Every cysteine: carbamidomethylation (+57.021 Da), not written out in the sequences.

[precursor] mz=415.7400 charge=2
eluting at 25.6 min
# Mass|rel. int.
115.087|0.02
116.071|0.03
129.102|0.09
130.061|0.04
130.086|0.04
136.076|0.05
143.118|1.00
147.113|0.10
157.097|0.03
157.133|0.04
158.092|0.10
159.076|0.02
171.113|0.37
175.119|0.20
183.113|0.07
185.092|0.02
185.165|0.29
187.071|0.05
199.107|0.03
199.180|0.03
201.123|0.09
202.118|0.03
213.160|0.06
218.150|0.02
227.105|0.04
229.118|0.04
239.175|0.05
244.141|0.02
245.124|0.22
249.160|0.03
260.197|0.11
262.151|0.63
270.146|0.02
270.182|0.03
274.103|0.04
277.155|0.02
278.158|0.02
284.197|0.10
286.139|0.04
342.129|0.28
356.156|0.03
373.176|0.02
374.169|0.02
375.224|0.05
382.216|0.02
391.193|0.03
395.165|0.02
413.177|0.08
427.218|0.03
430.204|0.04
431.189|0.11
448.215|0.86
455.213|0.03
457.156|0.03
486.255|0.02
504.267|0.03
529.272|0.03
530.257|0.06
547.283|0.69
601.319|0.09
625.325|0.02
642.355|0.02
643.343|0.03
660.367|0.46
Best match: GILVGESR
Probability: 99%
PTMs: none
Theoretical neutral mass: 829.4658 Da
Backbone bonds with an ion: 6 of 7
Assignments:
143.12	a(2)
448.22	y(4)
547.28	y(5)
262.15	y(2)
660.37	y(6)
171.11	b(2)
185.17	internal LV-CO
245.12	y(2)-NH3
175.12	y(1)
431.19	y(4)-NH3
284.20	b(3)
158.09	y(1)-NH3
129.10	internal VG-CO
213.16	internal LV
530.26	y(5)-NH3
187.07	internal GE
274.10	internal GES
430.20	y(4)-H2O
286.14	internal VGE
270.18	internal LVG
157.10	internal VG
391.19	y(3)
529.27	y(5)-H2O
643.34	y(6)-NH3
159.08	internal GE-CO
244.14	y(2)-H2O
642.36	y(6)-H2O
374.17	y(3)-NH3

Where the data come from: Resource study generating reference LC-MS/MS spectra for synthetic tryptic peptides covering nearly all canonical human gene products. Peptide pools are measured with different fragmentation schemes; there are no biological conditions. Fragmentation: HCD. The sample consists of synthetic peptides.